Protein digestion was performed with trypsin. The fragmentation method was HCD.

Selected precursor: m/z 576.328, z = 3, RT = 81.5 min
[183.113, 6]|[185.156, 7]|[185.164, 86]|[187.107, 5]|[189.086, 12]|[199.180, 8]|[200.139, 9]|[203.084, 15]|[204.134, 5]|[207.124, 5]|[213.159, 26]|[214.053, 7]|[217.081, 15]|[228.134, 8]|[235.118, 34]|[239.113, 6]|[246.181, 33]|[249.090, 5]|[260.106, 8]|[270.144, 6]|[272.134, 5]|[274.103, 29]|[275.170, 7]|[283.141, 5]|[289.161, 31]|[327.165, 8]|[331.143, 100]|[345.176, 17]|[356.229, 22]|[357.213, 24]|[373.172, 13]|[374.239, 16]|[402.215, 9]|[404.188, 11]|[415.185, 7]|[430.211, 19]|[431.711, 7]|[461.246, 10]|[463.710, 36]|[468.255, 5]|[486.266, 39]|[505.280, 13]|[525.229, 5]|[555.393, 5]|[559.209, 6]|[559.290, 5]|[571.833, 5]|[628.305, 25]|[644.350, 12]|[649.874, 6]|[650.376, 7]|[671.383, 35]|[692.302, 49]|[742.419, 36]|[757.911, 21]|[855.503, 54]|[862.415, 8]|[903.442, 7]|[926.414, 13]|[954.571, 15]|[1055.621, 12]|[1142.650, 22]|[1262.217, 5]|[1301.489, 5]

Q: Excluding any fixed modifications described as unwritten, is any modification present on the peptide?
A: The answer is no.

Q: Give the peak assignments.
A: [(204.134, "y2"), (275.170, "y3"), (486.266, "y5"), (671.383, "y7"), (742.419, "y8"), (855.503, "y9"), (954.571, "y10"), (1055.621, "y11"), (1142.650, "y12"), (571.833, "y12^2"), (649.874, "y14^2"), (757.911, "y16^2"), (213.159, "b2"), (187.107, "y2-NH3"), (185.164, "a2"), (274.103, "internal SEG"), (283.141, "internal PNA"), (345.176, "internal GVST"), (373.172, "internal VSEG"), (650.376, "y14^2+i")]

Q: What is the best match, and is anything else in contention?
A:
- IVSEGVSTVIAGKPNAGK | 99%

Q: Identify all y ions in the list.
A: y2, y3, y5, y7, y8, y9, y10, y11, y12, y14 and y16.

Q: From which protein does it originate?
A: tRNA modification GTPase MnmE (mnmE, Q8KAS1), residues 226 to 243.